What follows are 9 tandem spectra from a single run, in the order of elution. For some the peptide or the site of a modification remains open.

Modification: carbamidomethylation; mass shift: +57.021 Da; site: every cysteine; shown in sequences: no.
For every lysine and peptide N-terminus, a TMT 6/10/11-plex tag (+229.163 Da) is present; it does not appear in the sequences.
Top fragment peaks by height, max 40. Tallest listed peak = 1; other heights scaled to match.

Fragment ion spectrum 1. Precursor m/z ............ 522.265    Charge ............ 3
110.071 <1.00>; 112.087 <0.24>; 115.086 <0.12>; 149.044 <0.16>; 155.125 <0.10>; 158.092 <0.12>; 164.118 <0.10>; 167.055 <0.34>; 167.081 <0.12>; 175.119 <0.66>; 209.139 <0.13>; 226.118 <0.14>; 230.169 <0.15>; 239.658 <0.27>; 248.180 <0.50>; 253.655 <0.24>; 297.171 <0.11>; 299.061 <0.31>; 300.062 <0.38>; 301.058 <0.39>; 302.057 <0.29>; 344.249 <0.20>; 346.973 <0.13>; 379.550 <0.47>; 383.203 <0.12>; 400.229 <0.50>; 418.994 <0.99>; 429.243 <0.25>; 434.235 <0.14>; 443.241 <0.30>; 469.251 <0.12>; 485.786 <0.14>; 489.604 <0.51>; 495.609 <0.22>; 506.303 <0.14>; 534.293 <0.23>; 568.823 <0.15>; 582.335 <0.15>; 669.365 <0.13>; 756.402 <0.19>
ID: RHSTSSLS(ph)PQR
Posterior probability: 0.99
Molecular formula: C58[13C]4H107N21[15N]O23P; Order taken from the database: R1-S6, L7-S8, P9-Q10
Fragment annotation: immonium H = 110.07 | y1 = 175.12 | precursor-H3PO4+++ = 489.60 | y3 = 400.23 | b6++ = 443.24 | immonium R-NH3 = 112.09 | b2-NH3++ = 253.66 | b8-H3PO4++ = 534.29 | y7-H3PO4 = 756.40 | whole tag = 230.17 | y5-H3PO4 = 582.34 | b6-H2O++ = 434.24 | PQ internal = 226.12 | b2-NH3 = 506.30 | y6-H3PO4 = 669.37 | y3-NH3 = 383.20 | y4-H3PO4 = 469.25 | y1-NH3 = 158.09 | b3-NH3++ = 297.17

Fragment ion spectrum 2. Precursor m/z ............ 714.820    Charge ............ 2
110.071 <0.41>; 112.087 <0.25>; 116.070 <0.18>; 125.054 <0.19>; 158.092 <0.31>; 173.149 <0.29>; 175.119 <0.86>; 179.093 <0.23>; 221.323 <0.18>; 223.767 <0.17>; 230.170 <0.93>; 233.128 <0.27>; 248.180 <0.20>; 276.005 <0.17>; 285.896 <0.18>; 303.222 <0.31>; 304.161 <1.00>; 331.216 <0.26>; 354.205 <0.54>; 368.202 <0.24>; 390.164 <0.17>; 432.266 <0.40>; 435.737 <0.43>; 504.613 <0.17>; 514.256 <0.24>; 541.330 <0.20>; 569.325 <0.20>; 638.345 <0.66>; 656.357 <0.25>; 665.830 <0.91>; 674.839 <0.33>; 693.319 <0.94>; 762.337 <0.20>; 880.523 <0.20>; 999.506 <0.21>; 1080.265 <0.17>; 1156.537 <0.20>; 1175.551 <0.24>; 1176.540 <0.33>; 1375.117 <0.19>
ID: TTHS(ph)PYEER
Posterior probability: 0.99
Molecular formula: C55[13C]4H91N15[15N]O23P; Order taken from the database: P5-E7
Fragment annotation: y2 = 304.16 | y5 = 693.32 | whole tag = 230.17 | precursor-H3PO4++ = 665.83 | y1 = 175.12 | b4-H3PO4 = 638.35 | immonium H = 110.07 | b2 = 432.27 | y1-NH3 = 158.09 | a1 = 303.22 | b1 = 331.22 | immonium R-NH3 = 112.09 | b7-H3PO4++ = 514.26 | b5-H3PO4++ = 368.20 | b8-H3PO4 = 1156.54 | a3 = 541.33 | y6-H3PO4 = 762.34 | b3 = 569.33 | PYE internal = 390.16

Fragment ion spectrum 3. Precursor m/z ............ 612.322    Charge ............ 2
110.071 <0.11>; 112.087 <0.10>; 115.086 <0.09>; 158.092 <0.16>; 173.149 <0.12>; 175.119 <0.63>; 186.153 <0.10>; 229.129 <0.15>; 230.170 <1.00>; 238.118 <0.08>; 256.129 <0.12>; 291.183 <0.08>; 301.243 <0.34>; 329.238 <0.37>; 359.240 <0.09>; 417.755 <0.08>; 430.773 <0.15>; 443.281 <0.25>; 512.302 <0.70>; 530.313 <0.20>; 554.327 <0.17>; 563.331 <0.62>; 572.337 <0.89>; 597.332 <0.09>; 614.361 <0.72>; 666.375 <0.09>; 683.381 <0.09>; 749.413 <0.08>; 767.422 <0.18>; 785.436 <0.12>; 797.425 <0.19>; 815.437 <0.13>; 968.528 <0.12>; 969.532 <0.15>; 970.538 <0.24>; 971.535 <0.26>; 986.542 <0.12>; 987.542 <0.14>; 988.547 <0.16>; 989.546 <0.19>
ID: VNS(ph)PGTLAR
Posterior probability: 0.99
Molecular formula: C46[13C]4H88N14[15N]O18P; Order taken from the database: P4-T6, L7-A8
Fragment annotation: whole tag = 230.17 | y6 = 614.36 | b3-H3PO4 = 512.30 | y1 = 175.12 | precursor-H3PO4++ = 563.33 | b1 = 329.24 | a1 = 301.24 | b2 = 443.28 | y8-H3PO4 = 797.43 | b6-H3PO4 = 767.42 | y1-NH3 = 158.09 | y2-NH3 = 229.13 | PGT internal = 256.13 | immonium R-NH3 = 112.09 | y7-H3PO4 = 683.38 | b5-H3PO4 = 666.38 | y3 = 359.24 | y6-NH3 = 597.33 | PGT-H2O internal = 238.12

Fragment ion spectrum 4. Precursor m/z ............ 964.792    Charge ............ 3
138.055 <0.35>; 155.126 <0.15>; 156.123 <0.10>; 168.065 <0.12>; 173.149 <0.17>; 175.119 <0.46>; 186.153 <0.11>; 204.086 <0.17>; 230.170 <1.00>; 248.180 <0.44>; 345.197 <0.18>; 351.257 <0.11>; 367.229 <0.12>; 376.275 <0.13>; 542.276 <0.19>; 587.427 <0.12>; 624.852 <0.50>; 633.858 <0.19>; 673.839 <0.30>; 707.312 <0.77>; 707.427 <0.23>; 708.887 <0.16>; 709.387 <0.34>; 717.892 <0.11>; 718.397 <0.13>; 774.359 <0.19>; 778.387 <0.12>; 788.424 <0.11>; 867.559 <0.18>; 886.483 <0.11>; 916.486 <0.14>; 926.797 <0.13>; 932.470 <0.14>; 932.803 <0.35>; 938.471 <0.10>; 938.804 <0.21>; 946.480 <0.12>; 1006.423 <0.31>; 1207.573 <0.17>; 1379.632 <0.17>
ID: KRSSECLDGTLT(ph)PSDGQSMER
Posterior probability: 0.45
Lower-ranked matches: KRS(ph)SECLDGTLTPSDGQSMER (confidence 0.15); KRSS(ph)ECLDGTLTPSDGQSMER (confidence 0.15); KRSSECLDGT(ph)LTPSDGQSMER (confidence 0.15)
Positional isomers that this scan does not fully resolve.
Fragment annotation (first sequence): whole tag = 230.17 | y6 = 707.31 | y1 = 175.12 | y9 = 1006.42 | b8-H2O++ = 708.89 | b8++ 13C = 718.40 | b1 = 587.43 | b8++ = 717.89

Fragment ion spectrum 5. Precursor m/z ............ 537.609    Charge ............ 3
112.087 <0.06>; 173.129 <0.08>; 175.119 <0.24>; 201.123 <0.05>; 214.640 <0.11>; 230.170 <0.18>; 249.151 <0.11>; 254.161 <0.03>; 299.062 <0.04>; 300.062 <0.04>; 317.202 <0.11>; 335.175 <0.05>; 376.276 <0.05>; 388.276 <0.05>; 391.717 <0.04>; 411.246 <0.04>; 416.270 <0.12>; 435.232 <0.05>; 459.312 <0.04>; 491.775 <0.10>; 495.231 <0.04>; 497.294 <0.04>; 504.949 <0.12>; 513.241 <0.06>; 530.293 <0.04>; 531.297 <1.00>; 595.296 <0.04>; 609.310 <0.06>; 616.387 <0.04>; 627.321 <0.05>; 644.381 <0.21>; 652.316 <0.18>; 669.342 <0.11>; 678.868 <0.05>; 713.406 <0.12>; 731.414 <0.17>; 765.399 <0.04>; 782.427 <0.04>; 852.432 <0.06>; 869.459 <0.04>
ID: SVDISLGDS(ph)PRR
Posterior probability: 0.99
Molecular formula: C61[13C]4H113N19[15N]O25P; Order taken from the database: L6-S9, P10-R11
Fragment annotation: b3 = 531.30 | y1 = 175.12 | b4 = 644.38 | whole tag = 230.17 | b5 = 731.41 | b2 = 416.27 | precursor-H3PO4+++ = 504.95 | b5-H2O = 713.41 | y3++ = 214.64 | b1 = 317.20 | y4-H3PO4++ = 249.15 | y6-H3PO4 = 669.34 | y9-H3PO4++ = 491.78 | IS-CO internal = 173.13 | immonium R-NH3 = 112.09 | a2 = 388.28 | y8-H3PO4++ = 435.23 | y6-H3PO4++ = 335.18 | IS internal = 201.12 | y4-H3PO4 = 497.29 | y3-NH3 = 411.25 | y7-H3PO4++ = 391.72 | y8-H3PO4 = 869.46 | a4 = 616.39 | y7-H3PO4 = 782.43 | PR internal = 254.16

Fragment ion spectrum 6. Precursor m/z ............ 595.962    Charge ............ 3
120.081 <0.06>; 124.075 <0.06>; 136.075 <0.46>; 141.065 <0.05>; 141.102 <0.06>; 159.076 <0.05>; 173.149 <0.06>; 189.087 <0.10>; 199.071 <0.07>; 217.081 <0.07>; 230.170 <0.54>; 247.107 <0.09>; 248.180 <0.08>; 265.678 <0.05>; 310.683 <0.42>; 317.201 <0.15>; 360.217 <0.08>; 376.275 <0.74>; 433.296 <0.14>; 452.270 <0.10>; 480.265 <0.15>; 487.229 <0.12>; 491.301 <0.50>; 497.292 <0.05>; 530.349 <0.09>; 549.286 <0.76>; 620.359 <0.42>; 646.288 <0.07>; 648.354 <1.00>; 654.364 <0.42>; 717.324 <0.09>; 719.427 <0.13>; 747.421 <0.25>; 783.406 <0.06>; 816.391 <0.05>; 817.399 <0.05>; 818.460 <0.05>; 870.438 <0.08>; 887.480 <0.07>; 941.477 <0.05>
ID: SYS(ph)VVASEYDK
Posterior probability: 0.99
Molecular formula: C71[13C]8H123N14[15N]2O28P; Order taken from the database: S3-V5
Fragment annotation: b4-H3PO4 = 648.35 | b3-H3PO4 = 549.29 | y1 = 376.28 | whole tag = 230.17 | y2 = 491.30 | immonium Y = 136.08 | y3 = 654.36 | b5-H3PO4 = 747.42 | b2 = 480.27 | b1 = 317.20 | SE-CO internal = 189.09 | a2 = 452.27 | y5 = 870.44 | SE internal = 217.08 | SE-H2O internal = 199.07 | y4 = 783.41 | y6 = 941.48 | b6-H3PO4 = 818.46 | AS internal = 159.08 | AS-H2O internal = 141.07

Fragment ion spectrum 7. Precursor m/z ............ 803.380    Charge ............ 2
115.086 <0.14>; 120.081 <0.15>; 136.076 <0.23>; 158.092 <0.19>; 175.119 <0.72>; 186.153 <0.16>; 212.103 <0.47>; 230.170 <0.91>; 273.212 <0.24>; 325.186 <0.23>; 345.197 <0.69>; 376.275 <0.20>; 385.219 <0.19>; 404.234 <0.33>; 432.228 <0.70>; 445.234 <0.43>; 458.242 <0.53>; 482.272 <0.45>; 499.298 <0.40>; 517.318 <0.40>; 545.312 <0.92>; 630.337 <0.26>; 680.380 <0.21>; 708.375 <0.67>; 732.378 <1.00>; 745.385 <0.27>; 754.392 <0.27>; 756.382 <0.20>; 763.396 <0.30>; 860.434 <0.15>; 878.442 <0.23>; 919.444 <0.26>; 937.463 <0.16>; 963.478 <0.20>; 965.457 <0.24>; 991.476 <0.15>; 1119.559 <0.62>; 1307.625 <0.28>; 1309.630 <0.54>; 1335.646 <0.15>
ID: DSLYTS(ph)MPNLR
Posterior probability: 0.85
Lower-ranked matches: DSLYT(ph)SMPNLR (confidence 0.15)
Positional isomers that this scan does not fully resolve.
Molecular formula: C63[13C]4H110N16[15N]O24PS; Order taken from the database: T5-S6, P8-L10
Fragment annotation (first sequence): b3 = 545.31 | whole tag = 230.17 | y1 = 175.12 | b2 = 432.23 | b1 = 345.20 | b4 = 708.38 | PN internal = 212.10 | y4-NH3 = 482.27 | a3 = 517.32 | y4 = 499.30 | a2 = 404.23 | precursor-H3PO4++ = 754.39 | y5 = 630.34 | immonium Y = 136.08 | b6-H3PO4 = 878.44 | PNL internal = 325.19 | a4 = 680.38 | y8-H3PO4 = 963.48 | y3-NH3 = 385.22 | y1-NH3 = 158.09

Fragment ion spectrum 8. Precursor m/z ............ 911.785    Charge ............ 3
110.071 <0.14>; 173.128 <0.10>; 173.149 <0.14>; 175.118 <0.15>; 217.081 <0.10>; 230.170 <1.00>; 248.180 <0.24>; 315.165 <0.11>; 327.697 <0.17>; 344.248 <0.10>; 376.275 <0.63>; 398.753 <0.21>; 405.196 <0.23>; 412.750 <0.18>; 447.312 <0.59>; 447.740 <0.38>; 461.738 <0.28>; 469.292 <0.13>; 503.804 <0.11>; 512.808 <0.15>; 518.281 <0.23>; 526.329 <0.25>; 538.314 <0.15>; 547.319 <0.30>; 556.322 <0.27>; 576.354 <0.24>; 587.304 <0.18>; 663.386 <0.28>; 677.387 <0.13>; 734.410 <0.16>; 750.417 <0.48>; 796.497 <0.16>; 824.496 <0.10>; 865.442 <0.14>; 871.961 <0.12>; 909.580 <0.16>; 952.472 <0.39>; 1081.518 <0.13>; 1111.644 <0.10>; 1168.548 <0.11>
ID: RAS(ph)QGLLSSIENSESDSSEAK
Posterior probability: 0.99
Molecular formula: C103[13C]8H188N29[15N]2O46P; Order taken from the database: R1-G5, S8-N12
Fragment annotation: whole tag = 230.17 | y1 = 376.28 | y2 = 447.31 | y5 = 750.42 | y7 = 952.47 | y4 = 663.39 | b6++ = 461.74 | b9-H3PO4++ = 556.32 | b3-H3PO4 = 526.33 | y3 = 576.35 | b7++ = 518.28 | b5++ = 405.20 | b6-H3PO4++ = 412.75 | b4-H3PO4++ = 327.70 | b12-H3PO4++ = 734.41 | b8-H3PO4++ = 512.81 | y6 = 865.44 | y8 = 1081.52 | b7-H3PO4++ = 469.29 | b11-H3PO4++ = 677.39 | y9 = 1168.55 | b9-H3PO4 = 1111.64 | SE internal = 217.08 | b6-H3PO4 = 824.50

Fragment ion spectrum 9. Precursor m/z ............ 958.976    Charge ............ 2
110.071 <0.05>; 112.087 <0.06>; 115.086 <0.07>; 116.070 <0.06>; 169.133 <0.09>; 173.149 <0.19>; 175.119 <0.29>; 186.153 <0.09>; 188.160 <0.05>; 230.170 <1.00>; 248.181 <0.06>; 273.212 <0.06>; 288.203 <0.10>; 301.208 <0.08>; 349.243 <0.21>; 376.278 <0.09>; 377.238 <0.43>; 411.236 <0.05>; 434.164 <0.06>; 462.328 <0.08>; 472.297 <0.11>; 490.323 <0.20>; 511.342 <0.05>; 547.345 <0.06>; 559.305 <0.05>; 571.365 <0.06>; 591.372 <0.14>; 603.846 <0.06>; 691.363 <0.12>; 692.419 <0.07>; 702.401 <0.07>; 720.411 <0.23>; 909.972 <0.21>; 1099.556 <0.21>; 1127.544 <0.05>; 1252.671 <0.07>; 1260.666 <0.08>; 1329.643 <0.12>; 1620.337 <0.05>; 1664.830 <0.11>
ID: FITEPVSGAEMGT(ph)LR
Posterior probability: 0.98
Molecular formula: C78[13C]4H135N19[15N]O28PS; Order taken from the database: P5-E10, M11-T13
Fragment annotation: whole tag = 230.17 | b1 = 377.24 | y1 = 175.12 | b4 = 720.41 | y11-H3PO4 = 1099.56 | a1 = 349.24 | b2 = 490.32 | b3 = 591.37 | y13-H3PO4 = 1329.64 | y2 = 288.20 | a2 = 462.33 | b10 = 1260.67 | a4 = 692.42 | b4-H2O = 702.40 | immonium R-NH3 = 112.09 | y5-H3PO4 = 559.31

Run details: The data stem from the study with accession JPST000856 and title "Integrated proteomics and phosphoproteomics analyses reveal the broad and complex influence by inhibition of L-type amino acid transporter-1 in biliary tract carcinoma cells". Sample organism: Homo sapiens. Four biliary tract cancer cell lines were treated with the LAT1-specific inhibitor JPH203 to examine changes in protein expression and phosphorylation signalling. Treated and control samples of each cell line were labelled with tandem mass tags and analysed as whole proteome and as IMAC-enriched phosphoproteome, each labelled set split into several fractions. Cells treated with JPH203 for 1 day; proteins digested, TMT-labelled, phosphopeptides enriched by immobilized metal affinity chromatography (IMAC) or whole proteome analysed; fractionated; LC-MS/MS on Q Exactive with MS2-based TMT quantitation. Recorded for this sample: strain: HuCCT1; material: biliary tract cancer cells; extract: IMAC phosphopeptide enrichment. The enzyme used for digestion was trypsin. Spectra were acquired on Q Exactive.